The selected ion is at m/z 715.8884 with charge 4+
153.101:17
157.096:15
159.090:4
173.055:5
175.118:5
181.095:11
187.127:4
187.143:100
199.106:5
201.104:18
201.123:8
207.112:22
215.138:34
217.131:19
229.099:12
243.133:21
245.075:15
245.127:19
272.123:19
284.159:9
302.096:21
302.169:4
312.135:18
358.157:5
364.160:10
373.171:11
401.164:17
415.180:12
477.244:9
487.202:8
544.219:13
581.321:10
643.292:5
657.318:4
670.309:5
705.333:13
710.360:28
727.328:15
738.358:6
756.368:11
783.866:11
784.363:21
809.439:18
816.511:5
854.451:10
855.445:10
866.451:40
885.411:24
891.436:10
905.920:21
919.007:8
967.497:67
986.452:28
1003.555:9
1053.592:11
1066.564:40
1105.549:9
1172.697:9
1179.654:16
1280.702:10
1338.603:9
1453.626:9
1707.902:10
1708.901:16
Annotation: y4 at 581.321, y5 at 710.360, y6 at 809.439, y7 at 866.451, y8 at 967.497, y9 at 1066.564, y18++ at 1003.555, b2 at 157.096, b3 at 272.123, b4 at 401.164, b6 at 643.292, b7 at 756.368, b8 at 855.445, y3-NH3++ at 217.131, b7-H2O at 738.358, a4 at 373.171, internal GDE at 302.096, internal DEI at 358.157, internal GDEI at 415.180, internal DEIE at 487.202
Possible peptides:
#1 VGDEIEIVGLRPTQSTVVTGVEMFRK | 90%
Chemical formula: C125H210N34O40S; Source protein: Elongation factor Tu (tufB, A0A0K2G9S8)

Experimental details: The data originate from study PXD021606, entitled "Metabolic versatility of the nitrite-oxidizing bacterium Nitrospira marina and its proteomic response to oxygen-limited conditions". The sample originates from Nitrospira marina Nb-295. Experimental condition: strain: Nb-295; material: cells. Protease for the digest: trypsin. Mass spectrometer: Q Exactive.